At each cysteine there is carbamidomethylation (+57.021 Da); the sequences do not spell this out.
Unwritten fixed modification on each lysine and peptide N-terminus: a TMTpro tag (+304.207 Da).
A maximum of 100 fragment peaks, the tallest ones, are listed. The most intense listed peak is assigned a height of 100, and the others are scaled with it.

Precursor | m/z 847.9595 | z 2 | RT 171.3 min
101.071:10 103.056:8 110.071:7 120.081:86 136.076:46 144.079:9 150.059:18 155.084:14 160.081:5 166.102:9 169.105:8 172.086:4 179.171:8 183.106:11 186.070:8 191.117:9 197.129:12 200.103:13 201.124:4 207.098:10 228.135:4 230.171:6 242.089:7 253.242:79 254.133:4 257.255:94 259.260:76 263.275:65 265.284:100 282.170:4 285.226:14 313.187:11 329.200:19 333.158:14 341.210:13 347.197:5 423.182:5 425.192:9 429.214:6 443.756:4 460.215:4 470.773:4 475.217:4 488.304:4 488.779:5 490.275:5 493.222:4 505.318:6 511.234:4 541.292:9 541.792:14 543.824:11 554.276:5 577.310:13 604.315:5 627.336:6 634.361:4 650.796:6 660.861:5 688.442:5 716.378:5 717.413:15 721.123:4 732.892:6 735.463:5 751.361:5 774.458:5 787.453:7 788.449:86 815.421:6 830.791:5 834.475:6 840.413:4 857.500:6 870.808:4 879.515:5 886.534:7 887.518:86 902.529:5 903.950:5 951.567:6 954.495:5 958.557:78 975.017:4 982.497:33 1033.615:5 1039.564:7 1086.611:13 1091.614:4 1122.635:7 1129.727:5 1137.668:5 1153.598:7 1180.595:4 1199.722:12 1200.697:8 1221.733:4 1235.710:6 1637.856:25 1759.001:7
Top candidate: LSPDAVAQLAFQM (confidence 99%)
Mods: only the fixed ones
Chemical formula: C70[13C]7H124N16[15N]2O22S
Calculated mass: 1693.9034 Da
Error: +0.6 ppm
Explained intensity: 27%
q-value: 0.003
Taxon: Cricetulus griseus
Peptide ends: one end was not made by the enzyme
Residues whose order the peaks leave open: L1-D4, L9-Q12
Explained peaks:
| m/z | ion |
|---|---|
| 101.071 | immonium Q |
| 120.081 | immonium F |
| 150.059 | y1+ |
| 313.187 | int AQL |
| 717.413 | b4+ |
| 788.449 | b5+ |
| 887.518 | b6+ |
| 958.557 | b7+ |
| 1086.611 | b8+ |

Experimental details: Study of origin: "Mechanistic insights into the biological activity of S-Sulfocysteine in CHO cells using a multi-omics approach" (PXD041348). Origin (species): Cricetulus griseus. Conditions of this sample: run type: fraction series; strain: CHO-K1 GS; material: cells; extract: tryptic peptides, high pH reversed-phase fraction; fraction: fraction 4. Proteolytic enzyme: trypsin. The spectra were recorded on timsTOF Pro.